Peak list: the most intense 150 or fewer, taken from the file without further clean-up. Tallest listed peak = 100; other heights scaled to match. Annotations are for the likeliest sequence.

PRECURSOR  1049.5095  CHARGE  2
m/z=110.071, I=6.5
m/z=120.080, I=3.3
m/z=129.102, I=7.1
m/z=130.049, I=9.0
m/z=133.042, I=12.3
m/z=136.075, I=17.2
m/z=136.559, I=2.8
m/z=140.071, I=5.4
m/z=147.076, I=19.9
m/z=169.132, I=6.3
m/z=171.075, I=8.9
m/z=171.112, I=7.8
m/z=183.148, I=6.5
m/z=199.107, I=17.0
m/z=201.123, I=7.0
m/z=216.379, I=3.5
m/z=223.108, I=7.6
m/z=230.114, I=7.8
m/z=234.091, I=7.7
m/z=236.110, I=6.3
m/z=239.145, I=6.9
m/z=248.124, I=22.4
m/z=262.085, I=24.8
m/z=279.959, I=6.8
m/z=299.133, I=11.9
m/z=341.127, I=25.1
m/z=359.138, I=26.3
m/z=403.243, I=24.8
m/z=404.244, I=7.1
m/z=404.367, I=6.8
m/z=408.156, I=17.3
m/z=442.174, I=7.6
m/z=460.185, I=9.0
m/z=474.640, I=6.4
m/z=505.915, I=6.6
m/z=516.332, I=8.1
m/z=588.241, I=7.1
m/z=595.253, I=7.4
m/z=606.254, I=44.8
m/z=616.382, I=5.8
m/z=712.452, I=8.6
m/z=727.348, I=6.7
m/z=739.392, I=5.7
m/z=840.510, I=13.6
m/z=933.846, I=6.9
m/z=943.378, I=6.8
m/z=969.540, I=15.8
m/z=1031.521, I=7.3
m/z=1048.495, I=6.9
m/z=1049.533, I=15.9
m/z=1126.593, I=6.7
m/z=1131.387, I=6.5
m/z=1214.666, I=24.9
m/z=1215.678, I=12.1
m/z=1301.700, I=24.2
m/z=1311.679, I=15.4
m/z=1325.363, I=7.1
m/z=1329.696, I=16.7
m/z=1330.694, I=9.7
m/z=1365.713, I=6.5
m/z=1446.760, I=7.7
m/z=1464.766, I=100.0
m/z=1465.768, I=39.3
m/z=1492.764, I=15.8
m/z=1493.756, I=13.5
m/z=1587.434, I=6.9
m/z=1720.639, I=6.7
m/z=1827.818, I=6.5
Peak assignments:
* 120.080 = Imm-F
* 130.049 = y1-NH3
* 133.042 = Imm-C(cam)
* 136.075 = Imm-Y
* 147.076 = y1
* 230.114 = y2-H2O
* 248.124 = y2
* 341.127 = int(PTC[+57.0215]-H2O)
* 359.138 = int(PTC[+57.0215])
* 403.243 = b3
* 404.244 = b3 isotope
* 408.156 = y3
* 460.185 = int(PTC[+57.0215]T)
* 516.332 = b4
* 588.241 = y5-H2O
* 606.254 = y5
* 712.452 = b6
* 727.348 = int(PVQEC[+57.0215]L)
* 840.510 = b7
* 969.540 = b8
* 1301.700 = a11
* 1311.679 = b11-H2O
* 1329.696 = b11
* 1330.694 = b11 isotope
* 1464.766 = a12
* 1465.768 = a12 isotope
* 1492.764 = b12
* 1493.756 = b12 isotope
Possible identities: {"VFRLPVQEC[+57.0215]LSYPTC[+57.0215]TQ": "almost certain, 99%"}
PTMs: carbamidomethylation on C9 and carbamidomethylation on C15 | Molecular formula: C92H144N24O28S2 | Calculated mass: 2097.0023 Da | Observed mass: 2097.004 Da

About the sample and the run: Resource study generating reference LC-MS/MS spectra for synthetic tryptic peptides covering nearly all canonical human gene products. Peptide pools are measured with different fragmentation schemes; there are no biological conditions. The sample: run type: standard. Fragmentation was carried out by HCD. The sample consists of synthetic peptides.